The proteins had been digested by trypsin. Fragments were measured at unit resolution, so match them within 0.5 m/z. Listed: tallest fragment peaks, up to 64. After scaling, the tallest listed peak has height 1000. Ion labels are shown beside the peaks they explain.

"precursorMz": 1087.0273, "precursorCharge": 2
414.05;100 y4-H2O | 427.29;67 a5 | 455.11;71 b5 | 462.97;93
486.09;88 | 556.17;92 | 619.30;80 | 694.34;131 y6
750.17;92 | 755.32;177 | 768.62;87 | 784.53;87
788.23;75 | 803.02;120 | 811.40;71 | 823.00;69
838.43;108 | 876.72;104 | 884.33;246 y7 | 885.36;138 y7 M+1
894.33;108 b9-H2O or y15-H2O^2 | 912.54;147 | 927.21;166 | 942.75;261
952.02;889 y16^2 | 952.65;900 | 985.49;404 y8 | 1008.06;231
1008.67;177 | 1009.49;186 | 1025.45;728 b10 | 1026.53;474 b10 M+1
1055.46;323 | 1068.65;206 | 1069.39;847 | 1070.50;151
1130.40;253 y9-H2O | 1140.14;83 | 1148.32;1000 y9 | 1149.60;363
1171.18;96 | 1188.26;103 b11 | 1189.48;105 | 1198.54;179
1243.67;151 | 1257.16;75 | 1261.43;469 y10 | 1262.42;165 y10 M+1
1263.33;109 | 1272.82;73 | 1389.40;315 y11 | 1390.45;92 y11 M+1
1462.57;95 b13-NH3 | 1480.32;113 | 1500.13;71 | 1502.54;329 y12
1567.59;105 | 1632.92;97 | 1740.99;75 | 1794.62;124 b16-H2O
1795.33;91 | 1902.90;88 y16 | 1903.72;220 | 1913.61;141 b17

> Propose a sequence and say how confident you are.
#1 GNVPSSELQIYTW[Trp->Kynurenin]M[Oxidation]DATLK | highly likely

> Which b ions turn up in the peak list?
b5, b10, b11 and b17.

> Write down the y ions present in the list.
y6, y7, y8, y9, y10, y11, y12 and y16.

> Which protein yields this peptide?
Histone deacetylase complex subunit SAP18 (SAP18, O00422), residues 49 to 67.